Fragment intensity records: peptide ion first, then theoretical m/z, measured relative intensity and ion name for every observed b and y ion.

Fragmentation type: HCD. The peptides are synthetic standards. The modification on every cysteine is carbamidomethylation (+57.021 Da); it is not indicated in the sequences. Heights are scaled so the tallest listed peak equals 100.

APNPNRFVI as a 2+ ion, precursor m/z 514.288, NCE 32
132.102|7 [y1] 169.097|13 [b2] 231.170|2 [y2] 283.140|5 [b3] 325.672|2 [b6^2]
373.221|10 [y6^2] 399.206|6 [b7^2] 430.243|2 [y7^2] 448.741|4 [b8^2] 478.769|18 [y8^2]
534.340|2 [y4] 648.383|5 [y5] 650.337|2 [b6] 745.436|100 [y6] 797.405|6 [b7]
859.478|44 [y7] 896.474|4 [b8] 956.531|3 [y8]

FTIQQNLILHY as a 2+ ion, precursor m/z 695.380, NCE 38
182.081|12 [y1] 249.123|40 [b2] 319.140|100 [y2] 362.207|3 [b3] 432.224|37 [y3]
490.266|2 [b4] 545.308|17 [y4] 658.392|7 [y5] 772.435|11 [y6] 900.494|9 [y7]
1028.552|9 [y8] 1141.636|5 [y9]

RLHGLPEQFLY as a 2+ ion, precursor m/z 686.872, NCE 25
182.081|4 [y1] 270.192|2 [b2] 289.182|1 [b5^2] 295.165|10 [y2] 337.708|1 [b6^2]
402.230|2 [b7^2] 407.251|5 [b3] 442.234|2 [y3] 464.273|2 [b4] 466.259|58 [b8^2]
539.793|100 [b9^2] 552.280|1 [y9^2] 570.292|1 [y4] 577.357|32 [b5] 596.335|40 [b10^2]
674.410|1 [b6] 796.388|12 [y6] 803.452|6 [b7] 909.472|1 [y7] 931.511|17 [b8]
966.493|1 [y8] 1078.579|19 [b9] 1103.552|1 [y9] 1191.663|2 [b10]

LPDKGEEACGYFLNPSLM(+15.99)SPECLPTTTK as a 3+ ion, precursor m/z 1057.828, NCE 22
147.113|4 [y1] 248.160|6 [y2] 523.763|6 [y9^2] 547.309|43 [y5] 567.279|4 [y10^2]
640.797|7 [y11^2] 660.393|6 [y6] 684.300|7 [b12^2] 740.842|9 [b13^2] 740.855|9 [y13^2]
789.381|100 [y14^2] 797.864|27 [b14^2] 820.423|6 [y7] 840.410|6 [b8] 846.390|23 [b15^2]
846.403|23 [y15^2] 889.906|12 [b16^2] 946.448|10 [b17^2] 976.479|8 [y17^2] 1019.966|10 [b18^2]
1046.519|40 [y9] 1133.551|29 [y10] 1220.525|8 [b11] 1280.586|28 [y11] 1313.087|9 [b23^2]
1367.594|10 [b12] 1480.678|16 [b13] 1480.702|16 [y13] 1577.755|22 [y14] 1594.721|26 [b14]

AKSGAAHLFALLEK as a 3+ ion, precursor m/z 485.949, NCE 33
147.113|38 [y1] 200.139|25 [b2] 276.155|27 [y2] 287.171|5 [b3] 312.167|22 [b7^2]
344.193|1 [b4] 368.709|4 [b8^2] 389.239|23 [y3] 415.230|4 [b5] 442.243|9 [b9^2]
477.761|14 [b10^2] 485.790|30 [y8^2] 502.324|12 [y4] 521.308|12 [y9^2] 534.303|9 [b11^2]
556.827|6 [y10^2] 573.361|21 [y5] 585.338|17 [y11^2] 590.846|1 [b12^2] 623.326|17 [b7]
628.854|100 [y12^2] 692.901|5 [y13^2] 720.429|43 [y6] 736.410|2 [b8] 833.513|29 [y7]
883.478|1 [b9] 954.516|4 [b10] 970.572|11 [y8] 1041.609|2 [y9] 1067.600|4 [b11]
1112.646|1 [y10] 1169.668|1 [y11] 1256.700|1 [y12]

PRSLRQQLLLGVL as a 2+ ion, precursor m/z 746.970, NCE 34
132.102|24 [y1] 231.170|17 [y2] 254.161|34 [b2] 369.722|29 [b6^2] 433.751|16 [b7^2]
490.293|32 [b8^2] 546.835|47 [b9^2] 603.378|54 [b10^2] 610.378|16 [b5] 631.888|100 [b11^2]
681.422|31 [b12^2] 1239.778|37 [y11]

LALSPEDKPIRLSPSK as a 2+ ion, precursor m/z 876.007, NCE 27
147.113|3 [y1] 185.128|25 [b2] 298.213|18 [b3] 331.198|33 [y3] 385.245|26 [b4]
418.230|8 [y4] 531.314|4 [y5] 611.340|5 [b6] 683.888|100 [y12^2] 710.912|9 [b13^2]
726.367|32 [b7] 727.404|59 [y13^2] 783.946|39 [y14^2] 802.954|9 [b15^2] 819.465|16 [y15^2]
854.462|13 [b8] 897.552|56 [y8] 1025.647|58 [y9] 1140.674|10 [y10] 1333.784|4 [b12]
1366.769|58 [y12] 1420.816|14 [b13] 1453.801|10 [y13]

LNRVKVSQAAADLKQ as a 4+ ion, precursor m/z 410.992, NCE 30
147.076|29 [y1] 228.134|7 [b2] 242.156|3 [b4^2] 252.145|3 [y4^2] 275.171|89 [y2]
287.663|8 [y5^2] 306.203|5 [b5^2] 309.191|12 [b8^3] 323.182|2 [y6^2] 355.737|10 [b6^2]
384.235|27 [b3] 388.255|74 [y3] 399.253|17 [b7^2] 463.283|62 [b8^2] 483.304|35 [b4]
498.801|80 [b9^2] 503.282|78 [y4] 534.320|17 [b10^2] 574.320|100 [y5] 611.399|18 [b5]
627.352|12 [b12^2] 645.357|21 [y6] 710.467|17 [b6] 716.394|3 [y7] 797.499|3 [b7]

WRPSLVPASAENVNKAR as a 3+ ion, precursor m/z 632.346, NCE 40
175.119|34 [y1] 244.651|1 [y4^2] 246.156|14 [y2] 264.140|1 [b4^2] 294.185|2 [y5^2]
320.682|4 [b5^2] 343.188|33 [b2] 351.206|5 [y6^2] 370.216|6 [b6^2] 374.251|13 [y3]
415.728|3 [y7^2] 418.742|7 [b7^2] 440.240|1 [b3] 451.246|4 [y8^2] 488.294|38 [y4]
494.762|4 [y9^2] 497.777|1 [b9^2] 527.273|24 [b4] 530.281|2 [y10^2] 578.807|7 [y11^2]
587.362|21 [y5] 640.357|94 [b5] 701.405|41 [y6] 739.425|100 [b6] 830.448|28 [y7]
836.478|1 [b7] 901.485|20 [y8] 907.515|6 [b8] 988.517|36 [y9] 994.547|3 [b9]
1059.554|20 [y10] 1065.584|3 [b10] 1156.607|26 [y11] 1194.627|3 [b11] 1308.670|1 [b12]

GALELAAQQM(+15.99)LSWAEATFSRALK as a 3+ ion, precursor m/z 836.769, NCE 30
129.066|4 [b2] 147.113|13 [y1] 242.150|33 [b3] 260.197|6 [y2] 371.193|31 [b4]
484.277|11 [b5] 555.314|12 [b6] 574.367|6 [y5] 626.351|6 [b7] 640.343|5 [y11^2]
683.859|5 [y12^2] 721.436|8 [y6] 740.401|8 [y13^2] 813.919|13 [y14^2] 822.483|9 [y7]
877.948|20 [y15^2] 893.520|18 [y8] 941.978|21 [y16^2] 977.496|100 [y17^2] 1013.015|80 [y18^2]
1022.563|13 [y9] 1069.557|41 [y19^2] 1089.536|4 [b20^2] 1093.600|14 [y10] 1125.055|6 [b21^2]
1134.078|20 [y20^2] 1190.620|5 [y21^2] 1279.679|9 [y11] 1366.711|13 [y12] 1479.795|5 [y13]

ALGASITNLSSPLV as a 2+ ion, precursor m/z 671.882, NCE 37
118.086|21 [y1] 185.128|40 [b2] 231.170|38 [y2] 242.150|39 [b3] 313.187|18 [b4]
328.223|100 [y3] 400.219|16 [b5] 415.255|14 [y4] 513.303|10 [b6] 614.351|5 [b7]
728.394|20 [b8] 841.478|17 [b9]

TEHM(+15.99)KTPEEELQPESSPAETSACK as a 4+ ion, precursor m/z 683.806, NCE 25
147.113|2 [y1] 231.098|1 [b2] 307.143|2 [y2] 368.156|2 [b3] 378.181|2 [y3]
432.200|71 [y8^2] 447.871|1 [b11^3] 465.213|6 [y4] 475.716|10 [y9^2] 490.557|5 [b12^3]
515.192|1 [b4] 519.232|2 [y10^2] 522.908|1 [b13^3] 565.923|3 [b14^3] 566.260|14 [y5]
594.933|2 [b15^3] 614.761|9 [b10^2] 632.280|19 [y12^2] 643.287|2 [b5] 671.303|23 [b11^2]
695.303|12 [y6] 696.309|4 [y13^2] 735.332|100 [b12^2] 744.334|3 [b6] 766.340|12 [y7]
783.859|1 [b13^2] 817.372|1 [y15^2] 848.380|14 [b14^2] 863.393|50 [y8] 891.896|6 [b15^2]
935.412|13 [b16^2] 950.425|8 [y9] 970.430|1 [b8] 1019.457|2 [b18^2] 1037.457|20 [y10]
1083.978|1 [b19^2] 1099.472|1 [b9] 1166.499|1 [y11] 1263.552|4 [y12] 1341.599|1 [b11]
1469.658|5 [b12]

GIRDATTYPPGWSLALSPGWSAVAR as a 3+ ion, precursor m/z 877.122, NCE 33
171.113|4 [b2] 175.119|19 [y1] 246.156|5 [y2] 345.224|3 [y3] 416.262|4 [y4]
422.227|12 [y8^2] 442.241|2 [b4] 488.248|5 [b9^2] 503.294|10 [y5] 513.278|4 [b5]
565.285|3 [b11^2] 614.326|3 [b6] 658.325|8 [b12^2] 701.841|5 [b13^2] 715.373|13 [b7]
746.394|13 [y7] 758.383|4 [b14^2] 793.902|8 [b15^2] 843.447|100 [y8] 850.444|37 [b16^2]
876.465|22 [y17^2] 878.437|71 [b8] 893.960|2 [b17^2] 930.479|74 [y9] 975.489|5 [b9]
1043.563|43 [y10] 1114.600|34 [y11] 1129.564|14 [b11] 1227.684|9 [y12] 1314.716|14 [y13]
1402.675|4 [b13] 1557.817|3 [y15] 1586.796|2 [b15] 1654.870|3 [y16]